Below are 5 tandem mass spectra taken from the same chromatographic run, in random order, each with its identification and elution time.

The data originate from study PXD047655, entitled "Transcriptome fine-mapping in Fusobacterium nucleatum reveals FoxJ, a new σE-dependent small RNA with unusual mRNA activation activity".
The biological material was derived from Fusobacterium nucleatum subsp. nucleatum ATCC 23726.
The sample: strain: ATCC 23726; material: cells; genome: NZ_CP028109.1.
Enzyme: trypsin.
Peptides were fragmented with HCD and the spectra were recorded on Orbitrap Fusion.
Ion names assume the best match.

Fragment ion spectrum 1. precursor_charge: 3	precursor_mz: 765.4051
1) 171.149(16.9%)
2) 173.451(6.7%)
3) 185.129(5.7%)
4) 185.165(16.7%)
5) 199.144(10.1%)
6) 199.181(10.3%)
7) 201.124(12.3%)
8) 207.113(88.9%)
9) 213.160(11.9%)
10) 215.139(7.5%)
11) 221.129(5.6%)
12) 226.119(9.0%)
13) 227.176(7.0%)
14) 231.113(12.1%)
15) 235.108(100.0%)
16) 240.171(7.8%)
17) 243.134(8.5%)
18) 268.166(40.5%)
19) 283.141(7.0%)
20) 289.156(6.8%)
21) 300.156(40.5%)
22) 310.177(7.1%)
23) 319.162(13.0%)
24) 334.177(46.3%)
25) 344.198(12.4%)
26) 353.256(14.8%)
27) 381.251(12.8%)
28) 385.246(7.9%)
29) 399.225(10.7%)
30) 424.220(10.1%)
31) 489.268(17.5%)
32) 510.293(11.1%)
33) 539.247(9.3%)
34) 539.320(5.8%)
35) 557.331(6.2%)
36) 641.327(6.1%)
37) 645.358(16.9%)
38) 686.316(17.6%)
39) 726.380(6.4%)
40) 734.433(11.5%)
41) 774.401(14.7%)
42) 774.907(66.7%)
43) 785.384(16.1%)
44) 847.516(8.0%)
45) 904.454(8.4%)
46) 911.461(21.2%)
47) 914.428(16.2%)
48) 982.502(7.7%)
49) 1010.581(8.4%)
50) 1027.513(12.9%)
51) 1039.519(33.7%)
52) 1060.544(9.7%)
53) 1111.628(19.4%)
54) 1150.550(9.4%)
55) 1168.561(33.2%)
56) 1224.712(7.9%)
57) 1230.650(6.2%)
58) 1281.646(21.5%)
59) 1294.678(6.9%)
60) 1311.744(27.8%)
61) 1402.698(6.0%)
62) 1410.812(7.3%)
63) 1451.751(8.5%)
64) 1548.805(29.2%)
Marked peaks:
185.129,int IA
185.165,int VI-CO
199.181,int LI-CO
207.113,a2
213.160,int VI
215.139,int IE-CO
227.176,int LI
235.108,b2
243.134,int IE
268.166,int IPG
300.156,int IAD
319.162,y3
334.177,b3
381.251,int IPGL
399.225,int VIAD
489.268,y5
510.293,int PGLIE
641.327,y13(2+)
645.358,y7
726.380,y15(2+)
774.401,y8
774.907,y16(2+)
911.461,y9
982.502,y10
1039.519,y11
1150.550,y12-H2O
1168.561,y12
1281.646,y13
1451.751,y15
1548.805,y16
Best hit: SFVIADIPGLIEGAHEGVGLGDK [99%]
Recorded at 121.6 min

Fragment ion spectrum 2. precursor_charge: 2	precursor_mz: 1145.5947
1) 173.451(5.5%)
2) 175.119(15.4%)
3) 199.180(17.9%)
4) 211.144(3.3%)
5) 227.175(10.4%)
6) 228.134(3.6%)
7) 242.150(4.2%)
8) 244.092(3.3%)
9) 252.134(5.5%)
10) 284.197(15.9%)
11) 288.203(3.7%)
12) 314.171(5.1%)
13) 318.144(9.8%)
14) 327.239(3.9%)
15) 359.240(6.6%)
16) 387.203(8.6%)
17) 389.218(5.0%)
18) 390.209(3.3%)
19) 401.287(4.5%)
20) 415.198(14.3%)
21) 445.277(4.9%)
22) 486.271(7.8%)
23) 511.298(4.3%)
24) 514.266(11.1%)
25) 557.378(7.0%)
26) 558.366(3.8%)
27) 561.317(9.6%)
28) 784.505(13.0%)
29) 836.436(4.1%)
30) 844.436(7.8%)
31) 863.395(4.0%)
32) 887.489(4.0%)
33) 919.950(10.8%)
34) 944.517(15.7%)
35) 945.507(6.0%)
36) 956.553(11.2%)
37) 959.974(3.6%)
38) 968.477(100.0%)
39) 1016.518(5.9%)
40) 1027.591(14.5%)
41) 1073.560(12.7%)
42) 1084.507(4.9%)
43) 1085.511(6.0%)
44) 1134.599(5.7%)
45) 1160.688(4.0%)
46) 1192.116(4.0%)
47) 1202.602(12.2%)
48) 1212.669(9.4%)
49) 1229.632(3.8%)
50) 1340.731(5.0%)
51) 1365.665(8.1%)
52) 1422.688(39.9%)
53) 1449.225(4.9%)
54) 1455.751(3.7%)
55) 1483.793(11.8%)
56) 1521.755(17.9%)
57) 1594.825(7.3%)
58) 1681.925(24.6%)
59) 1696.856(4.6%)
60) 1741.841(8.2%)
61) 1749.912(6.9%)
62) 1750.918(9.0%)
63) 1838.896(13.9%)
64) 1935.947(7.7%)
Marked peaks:
175.119,y1
199.180,a2
227.175,b2
242.150,int QL
244.092,int EGG
252.134,int PPG
284.197,b3
288.203,y2
314.171,int EAI
318.144,int PGY
359.240,y3
415.198,int PPGY
514.266,int PPGYV
887.489,y8
919.950,y17(2+)
944.517,y9
968.477,y18(2+)
1073.560,y10
1202.602,y11
1365.665,y12
1422.688,y13
1521.755,y14
1741.841,y16
1838.896,y17
1935.947,y18
Best hit: LIGAPPGYVGYEEGGQLTEAIR [99%]
Recorded at 95.8 min

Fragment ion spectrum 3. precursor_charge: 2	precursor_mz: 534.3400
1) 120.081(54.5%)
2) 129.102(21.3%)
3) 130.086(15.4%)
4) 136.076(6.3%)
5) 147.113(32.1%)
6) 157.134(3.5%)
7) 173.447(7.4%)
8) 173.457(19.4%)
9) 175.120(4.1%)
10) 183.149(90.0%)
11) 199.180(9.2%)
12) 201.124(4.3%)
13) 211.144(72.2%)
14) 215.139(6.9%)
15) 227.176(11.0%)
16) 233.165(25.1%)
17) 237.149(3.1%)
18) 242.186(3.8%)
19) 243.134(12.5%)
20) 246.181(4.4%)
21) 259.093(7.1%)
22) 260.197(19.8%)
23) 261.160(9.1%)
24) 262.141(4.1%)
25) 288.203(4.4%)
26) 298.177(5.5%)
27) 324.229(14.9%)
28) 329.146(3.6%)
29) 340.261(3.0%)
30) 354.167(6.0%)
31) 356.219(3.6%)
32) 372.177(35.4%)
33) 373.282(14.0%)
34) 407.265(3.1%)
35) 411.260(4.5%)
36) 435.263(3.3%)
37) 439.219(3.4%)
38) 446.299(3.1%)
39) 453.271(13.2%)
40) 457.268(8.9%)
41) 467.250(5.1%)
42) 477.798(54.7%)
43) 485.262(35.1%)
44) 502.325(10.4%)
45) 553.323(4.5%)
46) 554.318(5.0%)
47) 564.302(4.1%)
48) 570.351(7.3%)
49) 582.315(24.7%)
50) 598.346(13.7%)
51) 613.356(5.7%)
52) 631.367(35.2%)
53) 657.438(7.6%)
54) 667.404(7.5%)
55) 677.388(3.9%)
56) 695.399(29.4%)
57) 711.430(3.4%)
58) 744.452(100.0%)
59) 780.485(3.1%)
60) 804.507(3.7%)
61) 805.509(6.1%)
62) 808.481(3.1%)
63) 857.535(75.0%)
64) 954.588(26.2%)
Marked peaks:
129.102,y1-H2O
130.086,y1-NH3
147.113,y1
183.149,a2
199.180,int LI-CO
211.144,b2
215.139,int IE-CO
227.176,int LI
242.186,y2-H2O
243.134,int IE
259.093,int EE
260.197,y2
324.229,b3
354.167,int IEE-H2O
356.219,int LIE
372.177,int IEE
373.282,y3
453.271,int PLIE
477.798,y8(2+)
485.262,int LIEE
502.325,y4
582.315,int PLIEE
613.356,y5-H2O
631.367,y5
667.404,a6
677.388,b6-H2O
695.399,b6
744.452,y6
780.485,a7
808.481,b7
857.535,y7
954.588,y8
Best hit: IPLIEELLK [99%]
Recorded at 120.3 min

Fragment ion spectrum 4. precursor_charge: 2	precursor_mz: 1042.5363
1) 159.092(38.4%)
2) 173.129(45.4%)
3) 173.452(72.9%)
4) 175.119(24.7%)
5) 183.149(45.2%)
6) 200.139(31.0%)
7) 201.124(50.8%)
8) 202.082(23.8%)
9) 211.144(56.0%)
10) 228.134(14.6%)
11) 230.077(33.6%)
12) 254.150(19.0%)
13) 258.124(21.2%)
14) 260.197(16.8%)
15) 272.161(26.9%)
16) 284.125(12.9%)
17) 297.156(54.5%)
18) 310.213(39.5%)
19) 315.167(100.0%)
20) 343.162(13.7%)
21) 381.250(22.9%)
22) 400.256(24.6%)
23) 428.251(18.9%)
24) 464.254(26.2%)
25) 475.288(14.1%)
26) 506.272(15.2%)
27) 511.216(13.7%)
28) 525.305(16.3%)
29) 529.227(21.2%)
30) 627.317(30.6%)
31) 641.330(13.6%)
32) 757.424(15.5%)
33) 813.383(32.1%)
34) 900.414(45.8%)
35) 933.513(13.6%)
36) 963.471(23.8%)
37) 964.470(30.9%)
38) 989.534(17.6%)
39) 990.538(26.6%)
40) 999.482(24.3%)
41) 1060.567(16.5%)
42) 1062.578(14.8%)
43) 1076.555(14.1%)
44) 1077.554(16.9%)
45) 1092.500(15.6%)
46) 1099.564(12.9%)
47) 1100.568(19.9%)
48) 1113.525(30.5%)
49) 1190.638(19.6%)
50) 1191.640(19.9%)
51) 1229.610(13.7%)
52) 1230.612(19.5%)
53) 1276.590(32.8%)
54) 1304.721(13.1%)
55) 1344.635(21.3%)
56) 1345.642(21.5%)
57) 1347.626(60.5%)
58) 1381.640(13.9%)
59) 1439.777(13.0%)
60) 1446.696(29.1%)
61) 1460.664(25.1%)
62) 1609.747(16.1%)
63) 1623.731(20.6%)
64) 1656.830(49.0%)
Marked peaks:
173.129,a2
201.124,b2
297.156,b3-H2O
310.213,int PIV
315.167,b3
381.250,int PIVA
400.256,a4
428.251,b4
464.254,y4
525.305,b5
627.317,y5
813.383,y7
900.414,y8
999.482,y9
1113.525,y10
1276.590,y11
1347.626,y12
1446.696,y13
1656.830,y15
Best hit: ISNLPIVAYNVSGEYSMVK [99%]
Recorded at 103.3 min

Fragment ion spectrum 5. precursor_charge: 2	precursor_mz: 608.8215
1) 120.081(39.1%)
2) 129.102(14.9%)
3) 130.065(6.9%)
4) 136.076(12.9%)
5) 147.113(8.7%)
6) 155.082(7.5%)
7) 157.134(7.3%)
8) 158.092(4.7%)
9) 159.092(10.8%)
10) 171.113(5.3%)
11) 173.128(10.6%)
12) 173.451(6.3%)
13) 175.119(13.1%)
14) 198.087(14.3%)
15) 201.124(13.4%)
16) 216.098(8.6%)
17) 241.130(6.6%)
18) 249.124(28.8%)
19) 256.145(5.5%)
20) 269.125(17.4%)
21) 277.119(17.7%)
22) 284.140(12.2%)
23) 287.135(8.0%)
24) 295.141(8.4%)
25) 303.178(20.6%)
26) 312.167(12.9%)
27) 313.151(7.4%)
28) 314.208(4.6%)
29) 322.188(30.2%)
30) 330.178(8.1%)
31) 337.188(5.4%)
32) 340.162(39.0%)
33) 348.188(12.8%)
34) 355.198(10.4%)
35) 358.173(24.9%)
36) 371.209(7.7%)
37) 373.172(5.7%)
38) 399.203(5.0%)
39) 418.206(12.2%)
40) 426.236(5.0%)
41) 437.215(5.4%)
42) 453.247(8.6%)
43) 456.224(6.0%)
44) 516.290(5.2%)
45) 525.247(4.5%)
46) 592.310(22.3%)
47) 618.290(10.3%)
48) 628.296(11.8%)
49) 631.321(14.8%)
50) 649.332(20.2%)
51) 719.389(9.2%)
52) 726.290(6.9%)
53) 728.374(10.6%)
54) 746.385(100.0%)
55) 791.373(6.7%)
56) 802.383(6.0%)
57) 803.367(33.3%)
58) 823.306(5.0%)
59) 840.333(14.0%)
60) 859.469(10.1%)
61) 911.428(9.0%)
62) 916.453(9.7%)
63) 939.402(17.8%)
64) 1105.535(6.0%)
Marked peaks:
120.081,immonium F
129.102,y1-H2O
147.113,y1
155.082,int PG
198.087,b3-H2O
216.098,b3
269.125,b4-H2O
287.135,b4
330.178,y4-H2O
340.162,b5-H2O
348.188,y4
358.173,b5
399.203,int PGPF
453.247,b6-H2O
456.224,int PGPFG
592.310,y6
631.321,y7-H2O
649.332,y7
728.374,y8-H2O
746.385,y8
859.469,y9
Best hit: GGTAAIPGPFGSGK [99%]
Recorded at 70.3 min